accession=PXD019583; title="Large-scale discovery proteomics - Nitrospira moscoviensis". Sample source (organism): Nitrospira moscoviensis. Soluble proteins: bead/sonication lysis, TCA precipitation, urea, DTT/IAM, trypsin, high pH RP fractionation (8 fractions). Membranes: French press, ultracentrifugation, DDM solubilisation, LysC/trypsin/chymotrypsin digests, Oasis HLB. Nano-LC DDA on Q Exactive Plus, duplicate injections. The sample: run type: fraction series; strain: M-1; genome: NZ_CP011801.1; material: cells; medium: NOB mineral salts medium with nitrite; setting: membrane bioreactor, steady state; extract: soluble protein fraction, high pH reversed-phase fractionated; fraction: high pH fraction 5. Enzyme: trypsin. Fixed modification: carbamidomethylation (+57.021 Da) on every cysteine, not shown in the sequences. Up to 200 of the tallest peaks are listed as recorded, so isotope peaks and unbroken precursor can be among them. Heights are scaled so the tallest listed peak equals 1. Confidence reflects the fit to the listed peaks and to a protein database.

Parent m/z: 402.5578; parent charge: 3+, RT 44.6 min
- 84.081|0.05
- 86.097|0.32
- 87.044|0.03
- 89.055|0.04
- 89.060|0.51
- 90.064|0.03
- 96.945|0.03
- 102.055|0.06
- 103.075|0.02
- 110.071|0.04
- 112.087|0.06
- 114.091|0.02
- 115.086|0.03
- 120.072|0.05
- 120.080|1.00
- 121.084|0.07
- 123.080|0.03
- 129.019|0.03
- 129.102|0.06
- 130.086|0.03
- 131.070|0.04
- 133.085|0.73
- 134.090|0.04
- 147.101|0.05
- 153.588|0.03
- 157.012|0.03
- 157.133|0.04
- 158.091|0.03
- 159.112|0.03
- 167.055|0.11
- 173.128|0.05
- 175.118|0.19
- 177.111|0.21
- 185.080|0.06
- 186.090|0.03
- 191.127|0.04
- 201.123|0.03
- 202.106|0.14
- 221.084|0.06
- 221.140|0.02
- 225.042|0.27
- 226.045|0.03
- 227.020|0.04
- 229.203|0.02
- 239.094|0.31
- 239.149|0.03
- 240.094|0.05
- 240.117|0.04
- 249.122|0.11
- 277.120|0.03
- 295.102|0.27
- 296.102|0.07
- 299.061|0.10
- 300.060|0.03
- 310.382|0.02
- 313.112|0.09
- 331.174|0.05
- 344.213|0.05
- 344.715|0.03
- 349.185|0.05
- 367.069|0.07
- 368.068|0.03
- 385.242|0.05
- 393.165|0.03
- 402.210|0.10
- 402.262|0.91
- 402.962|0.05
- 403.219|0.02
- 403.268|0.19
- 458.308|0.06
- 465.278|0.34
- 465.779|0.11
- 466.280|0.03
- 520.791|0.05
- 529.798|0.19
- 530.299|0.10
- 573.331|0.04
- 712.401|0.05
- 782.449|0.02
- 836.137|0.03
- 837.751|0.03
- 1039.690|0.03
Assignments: y1 +R at 175.118, y4 +VAL at 458.308, y5 +D at 573.331, y8²⁺ +SIR at 465.278, y9²⁺ +E at 529.798, b2 +FE at 277.120, y1-NH3 at 158.091, y6-NH3 at 712.401, y9-H2O²⁺ at 520.791, a2 at 249.122, imm. L/I at 86.097, imm. E at 102.055, imm. R-NH3 at 112.087, imm. F at 120.080, imm. F M+1 at 121.084, y8²⁺ M+1 at 465.779, y8²⁺ M+2 at 466.280, y9²⁺ M+1 at 530.299
Top candidate: FESIRDVALR
Reliability: 99%
Next best: none in contention
Mods: none | Calculated mass: 1204.6564 Da | Cleavages seen: 5 of 9 | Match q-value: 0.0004 | Protein's organism: Nitrospira moscoviensis | Precursor neutral mass: 1204.652 Da